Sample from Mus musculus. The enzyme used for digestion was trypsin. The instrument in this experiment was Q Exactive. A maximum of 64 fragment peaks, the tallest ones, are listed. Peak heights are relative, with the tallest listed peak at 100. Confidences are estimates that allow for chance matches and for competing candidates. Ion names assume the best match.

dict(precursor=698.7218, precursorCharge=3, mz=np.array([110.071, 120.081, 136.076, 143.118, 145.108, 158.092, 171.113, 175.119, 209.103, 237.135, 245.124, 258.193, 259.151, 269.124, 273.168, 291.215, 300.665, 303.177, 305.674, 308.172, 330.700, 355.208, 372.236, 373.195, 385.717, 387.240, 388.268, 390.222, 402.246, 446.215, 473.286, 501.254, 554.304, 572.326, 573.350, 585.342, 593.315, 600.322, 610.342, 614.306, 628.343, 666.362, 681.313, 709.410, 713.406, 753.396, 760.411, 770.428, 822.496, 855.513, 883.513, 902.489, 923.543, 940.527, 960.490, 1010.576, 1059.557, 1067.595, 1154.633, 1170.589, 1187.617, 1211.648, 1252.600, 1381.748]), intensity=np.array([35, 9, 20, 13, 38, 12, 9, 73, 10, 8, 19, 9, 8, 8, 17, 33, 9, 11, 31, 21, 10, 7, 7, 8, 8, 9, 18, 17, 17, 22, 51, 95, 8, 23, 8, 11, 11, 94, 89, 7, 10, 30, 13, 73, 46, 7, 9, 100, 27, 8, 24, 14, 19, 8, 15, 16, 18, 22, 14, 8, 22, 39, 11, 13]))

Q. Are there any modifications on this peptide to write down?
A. Yes, it bears an iTRAQ 4-plex tag on the N-terminus.

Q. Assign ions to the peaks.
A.
  175.119 y1 +R
  303.177 y2 +Q
  402.246 y3 +V
  473.286 y4 +A
  610.342 y5 +H
  305.674 y5 2+
  709.410 y6 +V
  355.208 y6 2+
  822.496 y7 +I
  923.543 y8 +T
  1010.576 y9 +S
  1067.595 y10 +G
  1154.633 y11 +S
  1211.648 y12 +G
  1381.748 y14 +GI
  259.151 b1 +(+144.10)-N
  373.195 b2 +N
  501.254 b3 +Q
  600.322 b4 +V
  713.406 b5 +L
  770.428 b6 +G
  883.513 b7 +I
  940.527 b8 +G
  158.092 y1-NH3
  593.315 y5-NH3
  753.396 b6-NH3
  572.326 a4
  855.513 a7
  143.118 internal-LG-CO
  171.113 internal-LG
  209.103 internal-HA
  237.135 internal-VH
  308.172 internal-VHA
  110.071 immonium H
  145.108 cleaved tag

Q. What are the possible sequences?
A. (+144.10)-NNQVLGIGSGSTIVHAVQR (firm, 99%)

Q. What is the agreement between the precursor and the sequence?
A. The m/z calculates to 698.7227, so the error is -1.3 ppm.

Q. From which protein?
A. Ribose-5-phosphate isomerase (Rpia, P47968), residues 89 to 107.